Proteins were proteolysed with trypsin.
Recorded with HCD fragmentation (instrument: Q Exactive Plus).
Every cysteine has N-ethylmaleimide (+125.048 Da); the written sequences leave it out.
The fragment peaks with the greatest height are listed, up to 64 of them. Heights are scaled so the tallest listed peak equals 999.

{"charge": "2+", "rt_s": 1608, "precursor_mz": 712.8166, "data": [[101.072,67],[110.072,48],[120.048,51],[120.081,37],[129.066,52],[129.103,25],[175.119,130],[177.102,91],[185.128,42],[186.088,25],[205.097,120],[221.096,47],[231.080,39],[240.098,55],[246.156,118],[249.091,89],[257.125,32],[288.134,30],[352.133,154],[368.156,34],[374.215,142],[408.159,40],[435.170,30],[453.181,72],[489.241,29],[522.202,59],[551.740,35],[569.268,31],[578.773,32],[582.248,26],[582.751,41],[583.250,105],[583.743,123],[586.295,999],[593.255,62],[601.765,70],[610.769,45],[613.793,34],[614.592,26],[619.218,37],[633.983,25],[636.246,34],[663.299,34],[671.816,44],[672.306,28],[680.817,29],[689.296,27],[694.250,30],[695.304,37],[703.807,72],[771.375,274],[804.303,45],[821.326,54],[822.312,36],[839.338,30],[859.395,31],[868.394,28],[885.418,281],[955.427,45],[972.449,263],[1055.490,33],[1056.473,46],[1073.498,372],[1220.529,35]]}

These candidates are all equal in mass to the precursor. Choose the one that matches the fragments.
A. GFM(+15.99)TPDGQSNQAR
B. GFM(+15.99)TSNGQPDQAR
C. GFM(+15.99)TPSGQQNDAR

Candidate B. How many b and y ions match? 10 for A, 15 for B and 9 for C.

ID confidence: confident
Fragment assignments:
| m/z | ion |
|---|---|
| 101.072 | imm. Q |
| 120.081 | imm. F |
| 175.119 | y1 |
| 177.102 | a2 |
| 186.088 | GQ internal |
| 205.097 | b2 |
| 221.096 | M(+15.99)T-CO internal |
| 231.080 | M(+15.99)T-H2O internal |
| 246.156 | y2 |
| 249.091 | M(+15.99)T internal |
| 288.134 | b3-CH4SO |
| 352.133 | b3 |
| 374.215 | y3 |
| 435.170 | b4-H2O |
| 453.181 | b4 |
| 489.241 | y4 |
| 522.202 | b5-H2O |
| 569.268 | y5-NH3 |
| 578.773 | y11-CH4SO^2 |
| 586.295 | y5 |
| 601.765 | y11-H2O^2 |
| 610.769 | y11^2 |
| 636.246 | b6-H2O |
| 680.817 | parent-CH4SO^2 |
| 694.250 | b7-NH3 |
| 703.807 | parent-H2O^2 |
| 771.375 | y7 |
| 821.326 | b8-H2O |
| 822.312 | b8-NH3 |
| 839.338 | b8 |
| 868.394 | y8-NH3 |
| 885.418 | y8 |
| 955.427 | y9-NH3 |
| 972.449 | y9 |
| 1055.490 | y10-H2O |
| 1056.473 | y10-NH3 |
| 1073.498 | y10 |
| 1220.529 | y11 |